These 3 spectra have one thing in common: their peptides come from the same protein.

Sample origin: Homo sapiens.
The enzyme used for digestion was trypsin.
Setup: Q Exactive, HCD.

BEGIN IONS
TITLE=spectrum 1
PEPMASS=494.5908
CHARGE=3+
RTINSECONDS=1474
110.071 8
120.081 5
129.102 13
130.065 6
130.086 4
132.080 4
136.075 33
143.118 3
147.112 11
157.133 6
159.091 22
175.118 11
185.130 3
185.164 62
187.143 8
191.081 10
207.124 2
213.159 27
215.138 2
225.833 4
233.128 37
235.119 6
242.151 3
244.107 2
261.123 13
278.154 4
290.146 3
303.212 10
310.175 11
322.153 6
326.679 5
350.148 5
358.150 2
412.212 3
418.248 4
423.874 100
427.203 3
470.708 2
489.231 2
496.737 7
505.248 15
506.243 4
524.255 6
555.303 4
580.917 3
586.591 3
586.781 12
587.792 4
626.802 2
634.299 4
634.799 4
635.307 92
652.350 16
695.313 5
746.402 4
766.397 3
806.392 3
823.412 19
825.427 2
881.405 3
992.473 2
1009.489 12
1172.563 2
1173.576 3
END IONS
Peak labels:
y1: 147.112
y2: 303.212
y4: 555.303
y4^2: 278.154
y5: 652.350
y5^2: 326.679
y6: 766.397
y7: 823.412
y7^2: 412.212
y8: 1009.489
y8^2: 505.248
y9: 1172.563
y9^2: 586.781
y10^2: 635.307
y10^3: 423.874
b2: 213.159
y1-H2O: 129.102
y1-NH3: 130.086
y7-NH3: 806.392
y8-NH3: 992.473
y8-NH3^2: 496.737
y10-NH3^2: 626.802
b9-NH3^2: 524.255
a2: 185.164
PH-CO internal: 207.124
PY-CO internal: 233.128
PH internal: 235.119
WG internal: 244.107
PY internal: 261.123
YW-CO internal: 322.153
YW internal: 350.148
WGN internal: 358.150
PHDR internal: 506.243
imm H: 110.071
imm Y: 136.075
imm W: 159.091
y9 13C: 1173.576
Proposed peptide: VLPYWGNPHDRK [99%]

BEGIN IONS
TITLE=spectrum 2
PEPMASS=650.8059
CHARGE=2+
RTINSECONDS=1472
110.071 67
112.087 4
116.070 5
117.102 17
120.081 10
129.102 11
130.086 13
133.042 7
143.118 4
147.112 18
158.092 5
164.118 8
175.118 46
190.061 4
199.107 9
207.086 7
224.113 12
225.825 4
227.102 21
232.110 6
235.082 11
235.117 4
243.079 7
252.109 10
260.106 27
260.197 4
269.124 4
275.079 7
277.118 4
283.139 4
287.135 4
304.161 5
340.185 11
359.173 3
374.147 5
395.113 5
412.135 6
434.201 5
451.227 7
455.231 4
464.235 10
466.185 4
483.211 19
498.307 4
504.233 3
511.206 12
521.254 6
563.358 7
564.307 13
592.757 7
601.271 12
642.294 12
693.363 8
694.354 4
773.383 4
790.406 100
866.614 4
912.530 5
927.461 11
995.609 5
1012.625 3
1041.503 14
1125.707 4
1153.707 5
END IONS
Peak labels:
y1: 175.118
y2: 304.161
y3: 451.227
y4: 564.307
y6: 790.406
y7: 927.461
y7^2: 464.235
y8: 1041.503
y8^2: 521.254
y9^2: 601.271
b2: 260.106
b3: 374.147
b4: 511.206
y1-NH3: 158.092
y2-NH3: 287.135
y3-NH3: 434.201
y6-NH3: 773.383
y7-H2O^2: 455.231
y9-NH3^2: 592.757
a2: 232.110
a4: 483.211
prec-NH3^2: 642.294
PE-CO internal: 199.107
NH-CO internal: 224.113
PE internal: 227.102
HP internal: 235.117
NH internal: 252.109
C(+57.02)N internal: 275.079
FE internal: 277.118
PEL internal: 340.185
C(+57.02)NH internal: 412.135
imm H: 110.071
imm R-NH3: 112.087
imm F: 120.081
imm C(cam): 133.042
Proposed peptide: VC(+57.02)NHPELFER [99%]

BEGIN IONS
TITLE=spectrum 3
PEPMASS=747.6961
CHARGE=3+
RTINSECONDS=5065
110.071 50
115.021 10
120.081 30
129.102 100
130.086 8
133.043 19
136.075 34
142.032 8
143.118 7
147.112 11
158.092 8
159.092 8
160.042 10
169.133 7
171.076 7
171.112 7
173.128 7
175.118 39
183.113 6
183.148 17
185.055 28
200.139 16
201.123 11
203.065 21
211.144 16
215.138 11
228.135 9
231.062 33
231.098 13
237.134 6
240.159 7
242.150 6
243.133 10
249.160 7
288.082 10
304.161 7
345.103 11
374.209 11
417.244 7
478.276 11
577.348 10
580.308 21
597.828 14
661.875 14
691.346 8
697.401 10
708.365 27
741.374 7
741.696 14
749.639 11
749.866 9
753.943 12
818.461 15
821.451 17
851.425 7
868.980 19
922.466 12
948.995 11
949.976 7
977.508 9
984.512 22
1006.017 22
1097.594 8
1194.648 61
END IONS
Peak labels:
y1: 175.118
y2: 304.161
y3: 417.244
y4: 580.308
y5: 708.365
y6: 821.451
y7: 984.512
y8: 1097.594
y9: 1194.648
y9^2: 597.828
y10^2: 661.875
y13^2: 818.461
y14^2: 868.980
y15^2: 948.995
y16^2: 977.508
y17^2: 1006.017
b2: 231.062
b3: 288.082
b4: 345.103
y1-NH3: 158.092
a2: 203.065
prec-H2O^3: 741.696
PL-CO internal: 183.148
AK internal: 200.139
PL internal: 211.144
EL-CO internal: 215.138
TE internal: 231.098
LQ internal: 242.150
EL internal: 243.133
PLY internal: 374.209
imm C(cam): 133.043
imm Y: 136.075
Proposed peptide: DDGGC(+57.02)TELAKPLYLQYLER [99%]

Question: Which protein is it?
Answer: Chromatin-remodeling ATPase INO80 (INO80, Q9ULG1).